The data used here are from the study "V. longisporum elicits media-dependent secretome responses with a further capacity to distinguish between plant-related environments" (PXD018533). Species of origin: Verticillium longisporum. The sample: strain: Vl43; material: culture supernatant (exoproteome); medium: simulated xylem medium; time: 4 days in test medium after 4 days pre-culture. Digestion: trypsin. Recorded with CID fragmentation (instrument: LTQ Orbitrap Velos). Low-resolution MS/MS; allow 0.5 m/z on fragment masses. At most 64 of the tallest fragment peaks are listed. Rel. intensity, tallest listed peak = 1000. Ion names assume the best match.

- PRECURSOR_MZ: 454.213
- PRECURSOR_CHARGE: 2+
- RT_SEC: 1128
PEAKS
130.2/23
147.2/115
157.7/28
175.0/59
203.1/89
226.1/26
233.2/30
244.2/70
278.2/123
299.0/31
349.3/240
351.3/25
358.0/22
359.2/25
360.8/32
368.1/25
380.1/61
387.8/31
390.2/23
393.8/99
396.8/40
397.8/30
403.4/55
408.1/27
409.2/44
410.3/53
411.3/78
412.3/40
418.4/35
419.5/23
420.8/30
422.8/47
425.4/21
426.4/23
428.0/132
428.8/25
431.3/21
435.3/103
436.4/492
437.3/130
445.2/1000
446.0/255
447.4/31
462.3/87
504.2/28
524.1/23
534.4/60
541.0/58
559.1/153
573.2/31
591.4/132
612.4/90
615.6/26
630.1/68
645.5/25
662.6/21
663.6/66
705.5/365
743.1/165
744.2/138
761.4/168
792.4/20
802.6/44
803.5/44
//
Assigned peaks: {"130.2": "y1-NH3", "147.2": "y1", "203.1": "b2", "278.2": "y2", "349.3": "y3", "445.2": "prec-H2O++", "462.3": "y4", "591.4": "y5", "612.4": "b6-H2O", "705.5": "y6", "761.4": "b7", "792.4": "y7"}
Candidate peptides:
1. DSNEIAMK (prob. 0.99)
Formula: C36H62N10O15S
Calculated monoisotopic mass: 906.4117 Da
Matched intensity: 43%
Bond coverage: 7 of 7
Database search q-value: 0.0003